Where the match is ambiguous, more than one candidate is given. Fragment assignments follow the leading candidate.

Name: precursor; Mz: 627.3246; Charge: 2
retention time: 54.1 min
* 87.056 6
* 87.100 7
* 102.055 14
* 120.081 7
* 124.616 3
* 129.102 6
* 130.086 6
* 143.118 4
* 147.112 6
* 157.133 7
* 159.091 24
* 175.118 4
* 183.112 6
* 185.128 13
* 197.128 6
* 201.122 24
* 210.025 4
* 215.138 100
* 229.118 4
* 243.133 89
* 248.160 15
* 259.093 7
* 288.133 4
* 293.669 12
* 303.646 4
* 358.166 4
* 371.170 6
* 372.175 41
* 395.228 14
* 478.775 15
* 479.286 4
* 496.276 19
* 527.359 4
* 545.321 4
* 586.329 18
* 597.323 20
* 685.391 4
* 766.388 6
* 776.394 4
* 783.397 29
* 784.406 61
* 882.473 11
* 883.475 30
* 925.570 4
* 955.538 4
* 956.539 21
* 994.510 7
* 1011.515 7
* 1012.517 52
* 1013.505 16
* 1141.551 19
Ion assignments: 147.112 = y1 +K | 248.160 = y2 +T | 395.228 = y3 +F | 496.276 = y4 +T | 597.323 = y5 +T | 783.397 = y6 +W | 882.473 = y7 +V | 1011.515 = y8 +E | 243.133 = b2 +LE | 372.175 = b3 +E | 129.102 = y1-H2O | 130.086 = y1-NH3 | 215.138 = a2 | 201.122 = int. EV-CO | 229.118 = int. EV | 259.093 = int. EE | 288.133 = int. WT | 102.055 = immonium E | 120.081 = immonium F | 159.091 = immonium W
What it could be:
#1 LEEVWTTFTK [firm]
Elemental formula: C59H88N12O18 | Mass error: +0.6 ppm | Share of listed intensity explained: 55% | Bond coverage: 8 of 9 | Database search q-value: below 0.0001 | Protein's organism: Amycolatopsis mediterranei | Measured neutral mass: 1252.635 Da

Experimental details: Source organism: Amycolatopsis mediterranei S699. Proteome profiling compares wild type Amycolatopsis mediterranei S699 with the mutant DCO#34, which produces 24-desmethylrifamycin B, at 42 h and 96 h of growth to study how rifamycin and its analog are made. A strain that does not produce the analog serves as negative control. Conditions of this sample: material: cells. Protease for the digest: trypsin. MS instrument: Q Exactive.